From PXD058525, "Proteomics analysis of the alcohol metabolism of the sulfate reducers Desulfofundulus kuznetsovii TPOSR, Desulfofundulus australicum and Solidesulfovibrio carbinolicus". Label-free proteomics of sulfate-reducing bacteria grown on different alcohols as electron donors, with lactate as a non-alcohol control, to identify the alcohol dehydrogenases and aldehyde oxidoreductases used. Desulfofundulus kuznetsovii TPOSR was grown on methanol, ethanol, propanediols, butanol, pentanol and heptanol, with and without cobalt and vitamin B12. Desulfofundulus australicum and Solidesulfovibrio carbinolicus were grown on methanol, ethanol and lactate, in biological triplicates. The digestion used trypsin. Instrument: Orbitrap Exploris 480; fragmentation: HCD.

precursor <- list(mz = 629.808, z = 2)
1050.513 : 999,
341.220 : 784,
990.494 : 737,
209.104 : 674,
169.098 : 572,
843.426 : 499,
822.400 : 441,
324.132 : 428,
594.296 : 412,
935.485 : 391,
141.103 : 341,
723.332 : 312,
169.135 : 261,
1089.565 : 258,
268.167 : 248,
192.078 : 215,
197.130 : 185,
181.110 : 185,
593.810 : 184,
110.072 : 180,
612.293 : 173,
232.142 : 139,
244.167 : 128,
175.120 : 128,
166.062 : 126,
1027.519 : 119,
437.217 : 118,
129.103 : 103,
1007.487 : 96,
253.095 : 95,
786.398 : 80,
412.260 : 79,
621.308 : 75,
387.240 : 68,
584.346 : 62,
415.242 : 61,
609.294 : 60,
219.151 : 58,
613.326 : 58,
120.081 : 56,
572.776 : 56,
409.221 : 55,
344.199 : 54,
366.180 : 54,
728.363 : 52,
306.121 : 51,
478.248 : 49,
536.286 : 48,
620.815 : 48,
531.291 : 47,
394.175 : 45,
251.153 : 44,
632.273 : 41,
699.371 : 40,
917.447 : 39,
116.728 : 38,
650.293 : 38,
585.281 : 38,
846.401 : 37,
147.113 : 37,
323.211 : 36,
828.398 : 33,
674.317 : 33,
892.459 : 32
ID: AHDIVNMTMAR 0.99
PTMs: none; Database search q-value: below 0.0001; Measured neutral mass: 1257.601 Da; Order taken from the database: T8-A10
Ion assignments:
110.07  imm. H
175.12  y1
181.11  a2
209.10  b2
253.10  int. HD
306.12  b3-H2O
324.13  b3
366.18  int. HDI
409.22  a4
437.22  b4
478.25  y4
536.29  b5
585.28  y10-H2O++
594.30  y10++
609.29  y5
723.33  y6
822.40  y7
935.49  y8
1050.51  y9
Probable co-eluting peptide: APVFGSDATAPPK/2 at m/z 629.33, with y1 147.11, b2 169.10, y2 244.17, b3 268.17, y3 341.22, y4 412.26, y6 584.35, b7 674.32, y7 699.37, y8 786.40, y9 843.43, b9 846.40, b10 917.45, y10 990.49, y11 1089.57